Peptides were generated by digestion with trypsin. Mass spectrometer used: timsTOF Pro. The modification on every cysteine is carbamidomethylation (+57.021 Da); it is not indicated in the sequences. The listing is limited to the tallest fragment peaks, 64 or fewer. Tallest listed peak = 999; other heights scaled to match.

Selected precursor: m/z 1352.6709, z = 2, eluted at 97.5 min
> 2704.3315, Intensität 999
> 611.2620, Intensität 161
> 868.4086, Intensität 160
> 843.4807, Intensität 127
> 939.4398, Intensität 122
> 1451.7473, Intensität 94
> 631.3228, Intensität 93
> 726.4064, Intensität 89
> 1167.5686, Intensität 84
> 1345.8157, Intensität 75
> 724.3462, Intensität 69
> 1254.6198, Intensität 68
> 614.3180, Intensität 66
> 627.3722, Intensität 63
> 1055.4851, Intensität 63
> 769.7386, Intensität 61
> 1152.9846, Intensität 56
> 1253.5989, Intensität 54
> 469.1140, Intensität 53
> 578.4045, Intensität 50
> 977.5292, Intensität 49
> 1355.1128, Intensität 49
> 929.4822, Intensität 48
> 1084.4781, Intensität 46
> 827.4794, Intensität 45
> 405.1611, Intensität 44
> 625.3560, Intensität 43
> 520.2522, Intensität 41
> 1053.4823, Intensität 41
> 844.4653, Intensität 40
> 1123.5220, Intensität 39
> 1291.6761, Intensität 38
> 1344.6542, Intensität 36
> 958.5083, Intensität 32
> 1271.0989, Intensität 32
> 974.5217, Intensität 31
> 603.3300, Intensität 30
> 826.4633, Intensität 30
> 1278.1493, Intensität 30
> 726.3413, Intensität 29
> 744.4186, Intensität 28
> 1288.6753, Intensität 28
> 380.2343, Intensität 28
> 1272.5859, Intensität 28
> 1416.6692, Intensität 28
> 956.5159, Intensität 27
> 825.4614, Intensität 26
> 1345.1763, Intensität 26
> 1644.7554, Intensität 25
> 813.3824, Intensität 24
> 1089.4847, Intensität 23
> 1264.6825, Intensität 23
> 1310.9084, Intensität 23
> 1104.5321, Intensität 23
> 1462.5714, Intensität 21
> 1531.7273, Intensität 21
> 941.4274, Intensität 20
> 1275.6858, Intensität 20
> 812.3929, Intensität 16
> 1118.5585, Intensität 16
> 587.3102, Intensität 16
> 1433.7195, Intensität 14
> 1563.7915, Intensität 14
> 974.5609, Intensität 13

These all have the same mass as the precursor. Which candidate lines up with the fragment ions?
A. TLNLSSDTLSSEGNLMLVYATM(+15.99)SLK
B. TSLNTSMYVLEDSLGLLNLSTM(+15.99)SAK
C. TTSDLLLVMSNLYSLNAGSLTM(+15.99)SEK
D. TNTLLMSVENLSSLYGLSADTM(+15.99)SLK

Best fit: C
The matched b and y ions number 0 for A, 0 for B, 14 for C and 1 for D.

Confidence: 0.99
Interpreted peaks: 611.2620: y5, 724.3462: y6 +L, 868.4086: y8 +GS, 939.4398: y9 +A, 1053.4823: y10 +N, 1253.5989: y12 +SL, 1416.6692: y13 +Y, 405.1611: b4, 631.3228: b6 +LL, 744.4186: b7 +L, 843.4807: b8 +V, 974.5217: b9 +M, 1288.6753: b12 +SNL, 1451.7473: b13 +Y, 813.3824: y15-H2O++, 726.4064: b7-H2O, 825.4614: b8-H2O, 956.5159: b9-H2O, 1433.7195: b13-H2O, 603.3300: a6, 2704.3315: prec